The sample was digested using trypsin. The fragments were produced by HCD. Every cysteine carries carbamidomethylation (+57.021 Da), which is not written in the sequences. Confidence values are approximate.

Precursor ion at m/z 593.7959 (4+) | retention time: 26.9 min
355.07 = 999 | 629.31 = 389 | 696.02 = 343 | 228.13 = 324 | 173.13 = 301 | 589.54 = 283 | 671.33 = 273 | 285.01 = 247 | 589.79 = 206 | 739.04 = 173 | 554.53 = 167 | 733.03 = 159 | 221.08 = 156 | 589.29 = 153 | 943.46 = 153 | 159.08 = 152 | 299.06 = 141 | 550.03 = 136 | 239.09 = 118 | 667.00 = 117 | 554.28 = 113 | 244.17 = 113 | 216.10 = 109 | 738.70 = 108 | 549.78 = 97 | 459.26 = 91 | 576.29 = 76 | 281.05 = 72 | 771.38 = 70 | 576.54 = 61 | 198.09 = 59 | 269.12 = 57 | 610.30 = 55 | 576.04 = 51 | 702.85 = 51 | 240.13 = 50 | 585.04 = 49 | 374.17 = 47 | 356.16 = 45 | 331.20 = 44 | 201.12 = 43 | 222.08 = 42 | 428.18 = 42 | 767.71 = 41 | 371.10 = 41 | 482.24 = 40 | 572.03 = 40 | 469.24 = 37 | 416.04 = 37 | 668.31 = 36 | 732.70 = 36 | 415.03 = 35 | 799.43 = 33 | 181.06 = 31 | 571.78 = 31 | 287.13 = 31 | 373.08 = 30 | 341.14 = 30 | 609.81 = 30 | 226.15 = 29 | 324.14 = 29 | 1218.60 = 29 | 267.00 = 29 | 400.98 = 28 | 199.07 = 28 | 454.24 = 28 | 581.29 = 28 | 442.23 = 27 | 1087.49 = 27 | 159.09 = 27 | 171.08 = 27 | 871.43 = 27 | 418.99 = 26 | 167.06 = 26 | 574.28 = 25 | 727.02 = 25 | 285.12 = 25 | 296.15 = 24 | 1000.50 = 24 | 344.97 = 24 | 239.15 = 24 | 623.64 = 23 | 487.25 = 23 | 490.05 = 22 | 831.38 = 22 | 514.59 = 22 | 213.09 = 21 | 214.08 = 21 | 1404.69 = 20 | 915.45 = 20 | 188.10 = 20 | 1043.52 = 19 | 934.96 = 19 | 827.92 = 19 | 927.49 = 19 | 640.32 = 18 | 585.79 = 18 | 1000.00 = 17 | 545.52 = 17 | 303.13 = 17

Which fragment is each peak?
159.08 (b2); 159.09 (imm W); 226.15 (y2-H2O); 244.17 (y2); 269.12 (b3-H2O); 285.12 (internal SQS-H2O); 287.13 (b3); 303.13 (internal SQS); 331.20 (y3); 341.14 (internal PDQ); 356.16 (b4-H2O); 374.17 (b4); 428.18 (internal PDQS); 442.23 (y4-NH3); 459.26 (y4); 469.24 (b5-H2O); 487.25 (b5); 514.59 (y12^3+); 554.28 (y19^4+); 554.53 (y19^4+ isotope); 574.28 (y5); 576.04 (y20^4+); 576.29 (y20^4+ isotope); 576.54 (y20^4+ 2nd isotope); 581.29 (y14^3+); 589.29 (precursor-H2O^4+); 589.54 (precursor-NH3^4+); 589.79 (precursor-NH3^4+ isotope); 609.81 (y10^2+); 610.30 (y15^3+); 629.31 (y16^3+); 667.00 (y17^3+); 671.33 (y6); 696.02 (y18^3+); 702.85 (y11^2+); 738.70 (y19^3+); 739.04 (y19^3+ isotope); 767.71 (y20^3+); 771.38 (y12^2+); 799.43 (y7); 827.92 (y13^2+); 871.43 (y14^2+); 927.49 (y8); 934.96 (y16-NH3^2+); 943.46 (y16^2+); 1000.00 (y17^2+); 1000.50 (y17^2+ isotope); 1043.52 (y18^2+); 1218.60 (y10); 1404.69 (y11)

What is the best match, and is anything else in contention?
ASQSIGSSLHWYQQKPDQSPK
P(correct): 0.99
Alternatives: none in contention